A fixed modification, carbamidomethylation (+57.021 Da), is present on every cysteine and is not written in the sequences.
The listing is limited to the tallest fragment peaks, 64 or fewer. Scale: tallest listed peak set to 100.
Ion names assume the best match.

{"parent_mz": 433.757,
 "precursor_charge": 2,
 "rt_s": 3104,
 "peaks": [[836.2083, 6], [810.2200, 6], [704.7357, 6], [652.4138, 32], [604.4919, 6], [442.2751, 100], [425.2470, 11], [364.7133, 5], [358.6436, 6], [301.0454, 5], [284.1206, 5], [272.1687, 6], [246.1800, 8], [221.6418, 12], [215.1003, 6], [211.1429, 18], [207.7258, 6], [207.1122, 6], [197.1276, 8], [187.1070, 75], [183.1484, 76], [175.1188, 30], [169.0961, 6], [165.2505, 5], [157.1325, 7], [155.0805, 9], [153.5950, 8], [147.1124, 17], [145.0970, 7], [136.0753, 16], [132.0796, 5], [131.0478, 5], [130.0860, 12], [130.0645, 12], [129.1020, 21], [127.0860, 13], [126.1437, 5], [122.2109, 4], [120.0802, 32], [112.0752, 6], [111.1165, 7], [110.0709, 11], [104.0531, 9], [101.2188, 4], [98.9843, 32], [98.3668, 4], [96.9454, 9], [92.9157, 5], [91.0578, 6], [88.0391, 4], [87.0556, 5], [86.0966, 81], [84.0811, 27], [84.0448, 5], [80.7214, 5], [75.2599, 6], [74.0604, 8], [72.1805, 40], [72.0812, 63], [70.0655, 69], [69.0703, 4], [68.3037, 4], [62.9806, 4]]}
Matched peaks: 70.0655 is Imm-P | 72.0812 is Imm-V | 86.0966 is Imm-L/I | 88.0391 is a1 | 127.0860 is int(PG-CO) | 155.0805 is int(PG) | 175.1188 is y1 | 183.1484 is int(PI-CO) | 187.1070 is a2 | 197.1276 is int(VP) | 211.1429 is int(PI) | 215.1003 is b2 | 221.6418 is y4++ | 442.2751 is y4 | 652.4138 is y6
Candidate: DVPIPGLR (85%); anything else (15%)
Modified residues: none; Formula: C39H67N11O11; Calculated mass: 865.5022 Da; Bond coverage: 3 of 7; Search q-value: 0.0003; Protein: Dihydrolipoyl dehydrogenase (lpd, A0A0K2GJQ9); Measured neutral mass: 865.499 Da; Residues whose order the peaks leave open: D1-V2, P3-I4, P5-L7

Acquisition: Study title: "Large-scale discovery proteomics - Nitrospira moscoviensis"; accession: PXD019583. In terms of species, the sample is from Nitrospira moscoviensis. Experimental condition: run type: fraction series; strain: M-1; genome: NZ_CP011801.1; material: cells; medium: NOB mineral salts medium with nitrite; setting: membrane bioreactor, steady state; extract: soluble protein fraction, high pH reversed-phase fractionated; fraction: high pH fraction 4. Peptides were produced with trypsin as the protease. The data come from Q Exactive.